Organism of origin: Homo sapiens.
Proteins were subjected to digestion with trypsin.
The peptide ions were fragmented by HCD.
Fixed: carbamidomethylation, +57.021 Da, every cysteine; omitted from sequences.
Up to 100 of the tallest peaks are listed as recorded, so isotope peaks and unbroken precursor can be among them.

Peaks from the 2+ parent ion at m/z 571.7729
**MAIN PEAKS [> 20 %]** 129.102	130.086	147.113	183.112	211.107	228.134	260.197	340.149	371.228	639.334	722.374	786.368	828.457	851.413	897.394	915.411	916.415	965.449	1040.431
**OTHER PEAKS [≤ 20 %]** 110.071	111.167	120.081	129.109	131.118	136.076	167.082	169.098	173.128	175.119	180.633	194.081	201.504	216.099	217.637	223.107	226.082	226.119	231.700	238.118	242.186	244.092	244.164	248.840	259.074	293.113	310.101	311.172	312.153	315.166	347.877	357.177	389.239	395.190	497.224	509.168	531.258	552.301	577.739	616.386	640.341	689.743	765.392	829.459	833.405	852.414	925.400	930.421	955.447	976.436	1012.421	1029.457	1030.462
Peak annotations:
* 147.113 = y_1
* 260.197 = y_2
* 389.239 = y_3
* 552.301 = y_4
* 639.334 = y_5
* 786.368 = y_6
* 915.411 = y_7
* 1029.457 = y_8
* 228.134 = b_2
* 357.177 = b_3
* 129.102 = y_1-H2O
* 130.086 = y_1-NH3
* 242.186 = y_2-H2O
* 371.228 = y_3-H2O
* 722.374 = y_6-CH4SO
* 851.413 = y_7-CH4SO
* 897.394 = y_7-H2O
* 1012.421 = y_8-NH3
* 211.107 = b_2-NH3
* 340.149 = b_3-NH3
* 216.099 = int. NE-CO
* 226.082 = int. NE-H2O
* 244.092 = int. NE
* 293.113 = int. YE
* 136.076 = imm(Y)
* 640.341 = y_5 isotope
* 852.414 = y_7-CH4SO isotope
* 916.415 = y_7 isotope
* 1030.462 = y_8 isotope
Best candidate: LNEM[Oxidation]SYELK, 99%
PTMs: oxidation on M4 | Formula: C49H79N11O18S | Matched intensity: 66% | Protein match: Myomegalin (PDE4DIP, Q5VU43) | Position in protein: 262-270 | Protein's organism: Homo sapiens | Residues the ladder does not order: none